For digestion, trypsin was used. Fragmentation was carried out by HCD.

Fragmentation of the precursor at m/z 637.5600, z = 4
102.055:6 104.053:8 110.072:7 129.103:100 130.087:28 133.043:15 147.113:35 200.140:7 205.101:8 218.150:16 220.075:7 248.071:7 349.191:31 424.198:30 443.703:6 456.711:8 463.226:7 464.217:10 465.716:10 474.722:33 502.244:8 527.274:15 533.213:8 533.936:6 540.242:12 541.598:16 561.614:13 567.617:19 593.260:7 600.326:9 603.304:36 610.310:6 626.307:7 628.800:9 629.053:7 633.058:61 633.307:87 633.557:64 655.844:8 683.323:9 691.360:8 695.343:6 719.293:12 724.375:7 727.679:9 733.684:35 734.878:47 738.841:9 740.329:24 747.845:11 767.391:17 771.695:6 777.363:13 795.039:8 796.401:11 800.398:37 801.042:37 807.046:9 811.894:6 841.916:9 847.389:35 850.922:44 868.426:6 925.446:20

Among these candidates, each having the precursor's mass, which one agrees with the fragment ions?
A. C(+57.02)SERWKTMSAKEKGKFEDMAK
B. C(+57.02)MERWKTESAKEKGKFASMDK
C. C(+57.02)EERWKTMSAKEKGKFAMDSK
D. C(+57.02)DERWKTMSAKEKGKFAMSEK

(A)
The number of matched b and y ions is 37 for A, 4 for B, 5 for C and 3 for D.

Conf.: firm, 99%
Peaks accounted for: {"immonium E": 102.055, "immonium M": 104.053, "y1-H2O": 129.103, "y1-NH3": 130.087, "a1": 133.043, "y1": 147.113, "y2-H2O": 200.140, "y2": 218.150, "a2": 220.075, "b2": 248.071, "y3": 349.191, "b6++": 424.198, "y8++": 463.226, "y4": 464.217, "b7-H2O++": 465.716, "b7++": 474.722, "y9++": 527.274, "b4": 533.213, "y14+++": 533.936, "b8++": 540.242, "b13+++": 541.598, "y15+++": 567.617, "y5": 593.260, "internal ERWK": 600.326, "b15+++": 603.304, "y16+++": 610.310, "p-H2O++++": 633.058, "p-NH3++++": 633.307, "p-NH3++++ 13C": 633.557, "y11++": 655.844, "b11++": 683.323, "y12++": 691.360, "b17+++": 695.343, "b5": 719.293, "y18+++": 724.375, "b18+++": 733.684, "y13++": 734.878, "b12-H2O++": 738.841, "y6": 740.329, "b12++": 747.845, "y19+++": 767.391, "b19+++": 777.363, "y20+++": 796.401, "y14++": 800.398, "b20+++": 801.042, "b13++": 811.894, "y15-H2O++": 841.916, "b6": 847.389, "y15++": 850.922, "y7": 868.426, "y8": 925.446}